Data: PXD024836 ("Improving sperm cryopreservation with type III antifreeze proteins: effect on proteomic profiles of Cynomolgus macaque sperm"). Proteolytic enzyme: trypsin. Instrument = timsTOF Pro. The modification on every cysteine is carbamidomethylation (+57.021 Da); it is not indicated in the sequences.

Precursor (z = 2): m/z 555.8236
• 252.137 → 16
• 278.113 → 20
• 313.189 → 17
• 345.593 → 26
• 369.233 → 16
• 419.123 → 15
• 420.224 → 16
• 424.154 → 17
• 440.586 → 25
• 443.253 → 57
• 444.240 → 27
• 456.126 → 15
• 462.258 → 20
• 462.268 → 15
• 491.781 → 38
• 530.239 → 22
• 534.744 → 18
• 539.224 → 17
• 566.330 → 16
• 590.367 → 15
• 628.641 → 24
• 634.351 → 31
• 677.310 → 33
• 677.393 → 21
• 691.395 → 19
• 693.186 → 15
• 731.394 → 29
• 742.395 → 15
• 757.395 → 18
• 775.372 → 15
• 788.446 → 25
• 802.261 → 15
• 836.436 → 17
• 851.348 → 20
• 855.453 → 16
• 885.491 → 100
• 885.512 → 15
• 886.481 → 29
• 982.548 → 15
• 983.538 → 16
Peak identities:
443.25	y9^2
462.27	int PPPVA
491.78	y10^2
590.37	b6
677.39	b7
691.40	y7
788.45	y8
885.51	y9
982.55	y10
Candidate: KPPPVASTVSK, 99%
Calculated mass: 1109.6445 Da | Measured neutral mass: 1109.633 Da | Order not fixed by the main ion series: V5-A6, T8-K11